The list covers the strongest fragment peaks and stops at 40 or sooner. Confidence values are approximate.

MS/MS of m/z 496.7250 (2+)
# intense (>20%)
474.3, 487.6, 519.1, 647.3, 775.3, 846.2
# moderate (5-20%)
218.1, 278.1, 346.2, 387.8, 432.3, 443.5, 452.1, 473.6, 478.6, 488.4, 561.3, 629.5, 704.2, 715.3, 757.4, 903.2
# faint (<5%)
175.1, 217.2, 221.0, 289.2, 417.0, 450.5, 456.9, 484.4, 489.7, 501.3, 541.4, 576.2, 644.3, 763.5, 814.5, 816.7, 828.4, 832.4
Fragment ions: 218.1 -> y3, 221.0 -> b2, 278.1 -> b3, 289.2 -> y4, 346.2 -> y5, 432.3 -> b5, 474.3 -> y7, 487.6 -> parent-H2O^2+, 501.3 -> b6-H2O, 519.1 -> b6, 561.3 -> y8, 576.2 -> b7, 647.3 -> b8, 704.2 -> b9, 715.3 -> y10, 775.3 -> b10, 828.4 -> b11-H2O, 846.2 -> b11
Shortlist:
1. GYGPGSGAGAAGA [firm, 99%]
Monoisotopic mass: 991.4359 Da | Mass error: -0.5 ppm | Protein match: Major ampullate spidroin 3B variant 1 (MaSp3B1, A0A8X6QY90) | Protein positions: 759-771 | Neutral mass: 991.435 Da | Cleavage: one end was not made by the enzyme

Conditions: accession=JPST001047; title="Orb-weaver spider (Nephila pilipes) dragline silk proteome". In terms of species, the sample is from Nephila pilipes. Conditions of this sample: material: dragline silk. Cleavage enzyme: trypsin. The instrument was LTQ Orbitrap. Fragments were measured at unit resolution, so match them within 0.5 m/z.